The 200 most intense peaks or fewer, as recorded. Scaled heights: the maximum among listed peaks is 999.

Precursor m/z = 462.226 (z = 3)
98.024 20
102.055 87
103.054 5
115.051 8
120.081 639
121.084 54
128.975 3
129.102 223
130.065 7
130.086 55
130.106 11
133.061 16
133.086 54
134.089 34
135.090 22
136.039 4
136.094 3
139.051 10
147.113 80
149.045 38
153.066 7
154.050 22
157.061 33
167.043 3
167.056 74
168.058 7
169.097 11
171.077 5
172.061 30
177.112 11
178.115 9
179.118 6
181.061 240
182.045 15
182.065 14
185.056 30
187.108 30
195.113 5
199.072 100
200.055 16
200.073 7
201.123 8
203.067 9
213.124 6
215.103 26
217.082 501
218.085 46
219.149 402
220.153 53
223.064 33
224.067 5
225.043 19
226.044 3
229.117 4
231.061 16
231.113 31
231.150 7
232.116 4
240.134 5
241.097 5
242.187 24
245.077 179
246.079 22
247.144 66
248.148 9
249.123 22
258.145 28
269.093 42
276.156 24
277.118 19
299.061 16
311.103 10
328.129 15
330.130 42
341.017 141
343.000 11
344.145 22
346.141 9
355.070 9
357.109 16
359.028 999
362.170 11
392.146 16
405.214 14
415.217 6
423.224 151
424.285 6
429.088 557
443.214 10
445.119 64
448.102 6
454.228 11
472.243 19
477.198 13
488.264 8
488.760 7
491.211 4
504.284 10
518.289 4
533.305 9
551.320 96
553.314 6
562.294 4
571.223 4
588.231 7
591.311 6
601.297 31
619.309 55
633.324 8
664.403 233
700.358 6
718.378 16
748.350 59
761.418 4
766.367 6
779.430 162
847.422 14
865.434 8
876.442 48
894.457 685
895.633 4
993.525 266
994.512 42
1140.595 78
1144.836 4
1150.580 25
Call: DEFVDDLKFEK
Probability correct: 99%
Mods: none
Chemical formula: C63H93N13O22
Theoretical neutral mass: 1383.6558 Da
Matched intensity: 59%
Measured neutral mass: 1383.656 Da
Order not fixed by the main ion series: D1-E2
Fragment matches: 102.055 [Imm-E] | 120.081 [Imm-F] | 121.084 [Imm-F 13C] | 129.102 [y1-H2O] | 130.086 [y1-NH3] | 130.106 [y1-H2O 13C] | 147.113 [y1] | 187.108 [int. VD-CO] | 201.123 [int. DL-CO] | 203.067 [int. DD-CO] | 215.103 [int. VD] | 217.082 [a2] | 218.085 [a2 13C] | 219.149 [int. FV-CO] | 220.153 [int. FV-CO 13C] | 229.117 [int. DL] | 231.061 [int. DD] | 242.187 [int. LK] | 245.077 [b2] | 246.079 [b2 13C] | 247.144 [int. FV] | 248.148 [int. FV 13C] | 249.123 [int. EF-CO] | 258.145 [y2-H2O] | 276.156 [y2] | 277.118 [int. EF] | 330.130 [int. VDD] | 344.145 [int. DDL] | 362.170 [int. FVD] | 392.146 [b3] | 405.214 [y3-H2O] | 423.224 [y3] | 443.214 [int. VDDL] | 472.243 [int. DDLK] | 477.198 [int. FVDD] | 488.264 [y8-H2O²⁺] | 491.211 [b4] | 504.284 [int. DLKF] | 533.305 [y4-H2O] | 551.320 [y4] | 588.231 [b5-H2O] | 664.403 [y5] | 761.418 [y6-H2O] | 779.430 [y6] | 876.442 [y7-H2O] | 894.457 [y7] | 993.525 [y8] | 1140.595 [y9]

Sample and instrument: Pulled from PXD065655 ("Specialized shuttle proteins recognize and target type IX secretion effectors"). Organism(s): Flavobacterium johnsoniae. Sample conditions: strain: CJ1827 (streptomycin-resistant derivative of ATCC 17061); material: cell lysate; medium: Casitone Yeast Extract (CYE); extract: anti-GFP co-immunoprecipitation after DSSO cross-linking. Protease: trypsin. The instrument was Q Exactive Plus. Note that fragments of known charge are reported as if singly charged.